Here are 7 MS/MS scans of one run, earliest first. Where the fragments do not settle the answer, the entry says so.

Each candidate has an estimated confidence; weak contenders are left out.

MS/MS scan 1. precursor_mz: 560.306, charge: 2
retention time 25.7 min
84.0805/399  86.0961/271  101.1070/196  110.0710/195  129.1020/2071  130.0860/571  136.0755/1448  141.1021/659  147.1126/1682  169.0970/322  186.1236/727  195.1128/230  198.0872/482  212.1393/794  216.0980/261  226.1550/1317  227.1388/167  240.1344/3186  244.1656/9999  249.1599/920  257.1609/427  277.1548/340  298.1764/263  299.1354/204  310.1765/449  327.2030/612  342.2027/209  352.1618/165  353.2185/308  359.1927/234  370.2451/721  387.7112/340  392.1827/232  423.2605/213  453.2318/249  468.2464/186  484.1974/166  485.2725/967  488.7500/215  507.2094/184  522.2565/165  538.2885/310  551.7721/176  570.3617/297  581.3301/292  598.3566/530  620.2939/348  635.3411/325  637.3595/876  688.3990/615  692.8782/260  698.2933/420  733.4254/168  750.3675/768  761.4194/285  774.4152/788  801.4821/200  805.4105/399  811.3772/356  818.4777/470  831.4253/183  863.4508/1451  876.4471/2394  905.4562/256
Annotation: [(147.1126, "y1 +K"), (244.1656, "y2 +P"), (359.1927, "y3 +D"), (522.2565, "y4 +Y"), (635.3411, "y5 +L"), (750.3675, "y6 +D"), (863.4508, "y7 +I"), (257.1609, "b2 +AK(cam)"), (370.2451, "b3 +I"), (485.2725, "b4 +D"), (598.3566, "b5 +L"), (761.4194, "b6 +Y"), (876.4471, "b7 +D"), (129.1020, "y1-H2O"), (130.0860, "y1-NH3"), (226.1550, "y2-H2O"), (227.1388, "y2-NH3"), (240.1344, "b2-NH3"), (353.2185, "b3-NH3"), (468.2464, "b4-NH3"), (581.3301, "b5-NH3"), (570.3617, "a5"), (733.4254, "a6"), (249.1599, "internal LY-CO"), (277.1548, "internal LY"), (342.2027, "internal IDL"), (392.1827, "internal DLY"), (507.2094, "internal DLYD"), (84.0805, "K-NH3 immonium"), (86.0961, "L/I immonium"), (101.1070, "K immonium"), (136.0755, "Y immonium")]
Putative IDs:
1. AK(cam)IDLYDPK (confidence 0.60)
2. (cam)-AKIDLYDPK (confidence 0.10)
The peaks do not settle the modification site.

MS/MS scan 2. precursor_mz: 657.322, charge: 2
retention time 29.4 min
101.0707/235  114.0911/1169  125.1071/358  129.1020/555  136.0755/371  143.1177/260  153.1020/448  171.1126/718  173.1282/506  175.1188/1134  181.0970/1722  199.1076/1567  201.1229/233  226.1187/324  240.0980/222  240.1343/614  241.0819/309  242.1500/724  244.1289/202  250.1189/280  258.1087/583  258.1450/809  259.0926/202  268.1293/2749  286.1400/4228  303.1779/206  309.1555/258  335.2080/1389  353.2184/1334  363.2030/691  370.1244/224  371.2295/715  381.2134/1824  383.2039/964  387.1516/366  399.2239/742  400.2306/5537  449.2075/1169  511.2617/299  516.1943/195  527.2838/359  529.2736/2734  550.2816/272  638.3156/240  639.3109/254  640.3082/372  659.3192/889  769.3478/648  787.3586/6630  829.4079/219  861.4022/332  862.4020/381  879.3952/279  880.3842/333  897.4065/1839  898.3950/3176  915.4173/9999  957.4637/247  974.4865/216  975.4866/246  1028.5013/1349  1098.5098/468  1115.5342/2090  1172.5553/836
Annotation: [(175.1188, "y1 +R"), (303.1779, "y2 +Q"), (400.2306, "y3 +P"), (529.2736, "y4 +E"), (787.3586, "y6 +EE"), (915.4173, "y7 +Q"), (1028.5013, "y8 +I"), (1115.5342, "y9 +S"), (1172.5553, "y10 +G"), (199.1076, "b2 +(ac)-VG"), (286.1400, "b3 +S"), (399.2239, "b4 +I"), (527.2838, "b5 +Q"), (383.2039, "y3-NH3"), (511.2617, "y4-H2O"), (640.3082, "y5-H2O"), (769.3478, "y6-H2O"), (897.4065, "y7-H2O"), (898.3950, "y7-NH3"), (449.2075, "y7-H2O^2+"), (1098.5098, "y9-NH3"), (181.0970, "b2-H2O"), (268.1293, "b3-H2O"), (381.2134, "b4-H2O"), (638.3156, "b6-H2O"), (114.0911, "a1"), (171.1126, "a2"), (258.1450, "a3"), (371.2295, "a4"), (173.1282, "internal SI-CO"), (201.1229, "internal SI"), (226.1187, "internal PQ"), (240.0980, "internal QE-H2O"), (241.0819, "internal EE-H2O"), (242.1500, "internal IQ"), (258.1087, "internal QE"), (259.0926, "internal EE"), (387.1516, "internal QEE"), (516.1943, "internal QEEE"), (101.0707, "Q immonium")]
Putative IDs:
1. (ac)-VGSIQEEEPQR (confidence 0.90)
PTMs: acetylation on the N-terminus
Calculated mass: 1312.6259 Da
Share of listed intensity explained: 85%
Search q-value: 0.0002

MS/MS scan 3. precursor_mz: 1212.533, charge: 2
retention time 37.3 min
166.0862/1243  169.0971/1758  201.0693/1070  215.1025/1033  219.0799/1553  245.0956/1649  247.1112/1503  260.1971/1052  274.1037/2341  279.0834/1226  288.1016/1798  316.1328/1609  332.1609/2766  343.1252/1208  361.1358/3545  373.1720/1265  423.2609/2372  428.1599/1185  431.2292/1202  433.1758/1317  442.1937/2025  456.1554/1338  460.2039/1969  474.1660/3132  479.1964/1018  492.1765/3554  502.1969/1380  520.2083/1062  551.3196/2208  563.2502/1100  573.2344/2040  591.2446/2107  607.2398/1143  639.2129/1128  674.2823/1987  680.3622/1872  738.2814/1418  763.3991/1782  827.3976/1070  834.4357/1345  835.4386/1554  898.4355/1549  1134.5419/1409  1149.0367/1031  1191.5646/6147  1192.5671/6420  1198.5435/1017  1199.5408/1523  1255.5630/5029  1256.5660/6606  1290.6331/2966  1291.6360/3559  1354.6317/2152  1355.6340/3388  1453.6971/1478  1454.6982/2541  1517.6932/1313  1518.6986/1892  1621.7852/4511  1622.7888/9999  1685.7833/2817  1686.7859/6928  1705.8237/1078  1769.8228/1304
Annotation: [(260.1971, "y2 +LK"), (423.2609, "y3 +Y"), (551.3196, "y4 +Q"), (680.3622, "y5 +E"), (219.0799, "b2 +MS"), (492.1765, "b5 +SAD"), (591.2446, "b6 +V"), (201.0693, "b2-H2O"), (288.1016, "b3-H2O"), (474.1660, "b5-H2O"), (573.2344, "b6-H2O"), (563.2502, "a6")]
Putative IDs:
1. MSSADVMPAYVGGN(deam)ETMEQYLK selected as M+2 (confidence 0.85)
PTMs: deamidation on N14
Calculated mass: 2421.0538 Da
Share of listed intensity explained: 16%

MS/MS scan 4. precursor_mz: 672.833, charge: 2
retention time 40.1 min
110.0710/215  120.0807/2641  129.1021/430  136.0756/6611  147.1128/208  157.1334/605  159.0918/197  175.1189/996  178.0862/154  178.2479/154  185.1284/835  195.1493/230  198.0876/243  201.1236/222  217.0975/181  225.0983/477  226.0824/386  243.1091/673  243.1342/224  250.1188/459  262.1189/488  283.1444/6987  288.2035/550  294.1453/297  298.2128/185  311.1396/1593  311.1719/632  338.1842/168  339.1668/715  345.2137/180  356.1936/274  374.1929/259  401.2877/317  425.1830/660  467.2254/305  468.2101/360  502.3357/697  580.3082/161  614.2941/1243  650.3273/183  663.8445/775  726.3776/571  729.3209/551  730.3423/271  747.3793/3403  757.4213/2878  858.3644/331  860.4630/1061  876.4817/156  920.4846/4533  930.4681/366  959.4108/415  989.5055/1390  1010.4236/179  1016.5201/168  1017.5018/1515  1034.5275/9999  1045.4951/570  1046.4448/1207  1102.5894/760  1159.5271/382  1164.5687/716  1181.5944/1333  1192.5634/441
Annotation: [(175.1189, "y1 +R"), (288.2035, "y2 +L"), (401.2877, "y3 +I"), (502.3357, "y4 +T"), (757.4213, "y7 +N(-nh3)AS"), (920.4846, "y8 +Y"), (1034.5275, "y9 +N"), (1181.5944, "y10 +F"), (311.1396, "b2 +YF"), (425.1830, "b3 +N"), (1016.5201, "y9-H2O"), (1017.5018, "y9-NH3"), (1164.5687, "y10-NH3"), (283.1444, "a2"), (262.1189, "internal FN"), (120.0807, "F immonium"), (136.0756, "Y immonium")]
Putative IDs:
1. YFNYN(-nh3)ASTILR (confidence 0.70)

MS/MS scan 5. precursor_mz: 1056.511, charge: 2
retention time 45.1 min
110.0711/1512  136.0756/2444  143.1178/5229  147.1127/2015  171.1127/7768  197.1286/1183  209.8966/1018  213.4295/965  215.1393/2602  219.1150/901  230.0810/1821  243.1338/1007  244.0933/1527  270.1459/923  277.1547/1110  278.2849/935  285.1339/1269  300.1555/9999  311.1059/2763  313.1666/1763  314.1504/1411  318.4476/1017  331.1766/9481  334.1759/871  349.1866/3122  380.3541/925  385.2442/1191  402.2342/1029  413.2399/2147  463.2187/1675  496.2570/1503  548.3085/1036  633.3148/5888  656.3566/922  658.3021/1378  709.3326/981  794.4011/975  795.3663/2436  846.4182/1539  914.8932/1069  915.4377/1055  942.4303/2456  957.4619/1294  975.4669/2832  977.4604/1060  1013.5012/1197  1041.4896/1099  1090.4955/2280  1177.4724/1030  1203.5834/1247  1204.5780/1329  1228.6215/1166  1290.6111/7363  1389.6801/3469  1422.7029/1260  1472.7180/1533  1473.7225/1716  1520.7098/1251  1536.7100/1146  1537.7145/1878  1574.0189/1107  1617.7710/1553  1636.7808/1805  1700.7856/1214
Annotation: [(147.1127, "y1 +K"), (349.1866, "y2 +W(ox)"), (496.2570, "y3 +F"), (633.3148, "y4 +H"), (846.4182, "y6 +NV"), (975.4669, "y7 +E"), (1090.4955, "y8 +D"), (1203.5834, "y9 +L"), (1290.6111, "y10 +S"), (1389.6801, "y11 +V"), (1536.7100, "y12 +M(ox)"), (171.1127, "b2 +GL"), (300.1555, "b3 +E"), (413.2399, "b4 +I"), (331.1766, "y2-H2O"), (957.4619, "y7-H2O"), (1472.7180, "y12-CH4SO"), (143.1178, "a2"), (385.2442, "a4"), (215.1393, "internal LE-CO"), (243.1338, "internal LE"), (244.0933, "internal EN"), (277.1547, "internal IY"), (285.1339, "internal HF"), (311.1059, "internal YM(ox)"), (110.0711, "H immonium"), (136.0756, "Y immonium"), (1204.5780, "y9 13C"), (1473.7225, "y12-CH4SO 13C"), (1537.7145, "y12 13C")]
Putative IDs:
1. GLEIYM(ox)VSLDENVHFW(ox)K (confidence 0.90)
PTMs: oxidation on M6 and oxidation on W16
Calculated mass: 2111.0034 Da
Share of listed intensity explained: 68%
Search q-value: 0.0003

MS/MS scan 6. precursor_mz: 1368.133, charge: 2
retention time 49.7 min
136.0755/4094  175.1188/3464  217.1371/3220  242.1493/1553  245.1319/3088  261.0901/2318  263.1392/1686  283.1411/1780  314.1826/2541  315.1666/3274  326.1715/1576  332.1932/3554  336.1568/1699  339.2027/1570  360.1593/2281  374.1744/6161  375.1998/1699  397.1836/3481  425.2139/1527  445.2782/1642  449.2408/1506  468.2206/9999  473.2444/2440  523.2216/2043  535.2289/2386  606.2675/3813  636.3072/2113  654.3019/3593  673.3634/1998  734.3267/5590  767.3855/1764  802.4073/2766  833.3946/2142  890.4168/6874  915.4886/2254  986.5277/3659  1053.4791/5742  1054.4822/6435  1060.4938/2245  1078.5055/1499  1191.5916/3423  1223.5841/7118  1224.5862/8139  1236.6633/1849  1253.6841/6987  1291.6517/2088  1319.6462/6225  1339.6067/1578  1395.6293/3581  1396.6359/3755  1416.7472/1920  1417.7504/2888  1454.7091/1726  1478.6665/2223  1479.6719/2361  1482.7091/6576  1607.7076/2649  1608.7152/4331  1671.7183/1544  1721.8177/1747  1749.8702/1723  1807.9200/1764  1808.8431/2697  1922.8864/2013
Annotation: [(175.1188, "y1 +R"), (375.1998, "y3 +AE"), (535.2289, "y4 +C(cam)"), (606.2675, "y5 +A"), (734.3267, "y6 +Q"), (833.3946, "y7 +V"), (890.4168, "y8 +G"), (1053.4791, "y9 +Y"), (1223.5841, "y11 +GI"), (1395.6293, "y13 +GD"), (1671.7183, "y15 +EM(ox)"), (245.1319, "b2 +IM"), (374.1744, "b3 +E"), (473.2444, "b4 +V"), (636.3072, "b5 +Y"), (1478.6665, "y14-CH4SO"), (1607.7076, "y15-CH4SO"), (217.1371, "a2"), (315.1666, "internal LNS"), (360.1593, "internal MEV"), (523.2216, "internal MEVY"), (136.0755, "Y immonium"), (1054.4822, "y9 13C"), (1224.5862, "y11 13C"), (1396.6359, "y13 13C"), (1479.6719, "y14-CH4SO 13C"), (1608.7152, "y15-CH4SO 13C")]
Putative IDs:
1. IMEVYLNSIEM(ox)GDGIYGVQAC(cam)AER selected as M+1 (confidence 0.99)
PTMs: oxidation on M11 and carbamidomethylation on C21
Calculated mass: 2733.2448 Da
Share of listed intensity explained: 50%
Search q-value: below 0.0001

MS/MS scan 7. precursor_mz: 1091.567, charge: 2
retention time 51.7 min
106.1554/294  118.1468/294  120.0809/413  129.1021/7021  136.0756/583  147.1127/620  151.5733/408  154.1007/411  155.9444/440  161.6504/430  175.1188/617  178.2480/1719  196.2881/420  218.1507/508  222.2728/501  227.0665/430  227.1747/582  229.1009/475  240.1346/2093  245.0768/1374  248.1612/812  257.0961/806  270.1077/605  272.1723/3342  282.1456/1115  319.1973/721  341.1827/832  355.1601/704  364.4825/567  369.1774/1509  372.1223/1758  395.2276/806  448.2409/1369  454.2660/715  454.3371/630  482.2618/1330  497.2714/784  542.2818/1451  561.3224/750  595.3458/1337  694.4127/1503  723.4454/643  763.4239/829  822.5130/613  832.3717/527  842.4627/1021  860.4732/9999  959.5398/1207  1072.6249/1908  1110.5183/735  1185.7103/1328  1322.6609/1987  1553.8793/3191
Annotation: [(147.1127, "y1 +K"), (248.1612, "y2 +T"), (319.1973, "y3 +A"), (448.2409, "y4 +E"), (561.3224, "y5 +L"), (763.4239, "y7 +TT"), (860.4732, "y8 +P"), (959.5398, "y9 +V"), (1072.6249, "y10 +L"), (1185.7103, "y11 +I"), (1553.8793, "y15"), (257.0961, "b2 +C(pyrocam)L"), (372.1223, "b3 +D"), (1110.5183, "b10"), (1322.6609, "b12 +LV"), (129.1021, "y1-H2O"), (842.4627, "y8-H2O"), (229.1009, "a2"), (227.0665, "internal DE-H2O"), (227.1747, "internal IL"), (245.0768, "internal DE"), (270.1077, "internal PDG"), (341.1827, "internal KPD"), (369.1774, "internal PDGV"), (482.2618, "internal PDGVI"), (542.2818, "internal PTTLE"), (595.3458, "internal PDGVIL")]
Putative IDs:
1. C(pyrocam)LDEKPDGVILVPTTLEATK (confidence 0.75)

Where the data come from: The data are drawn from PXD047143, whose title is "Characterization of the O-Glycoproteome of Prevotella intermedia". The sample was sourced from Prevotella intermedia ATCC 25611 = DSM 20706. Experimental condition: strain: ATCC 25611. Protease used: trypsin. The measurements were made on Orbitrap Fusion Lumos.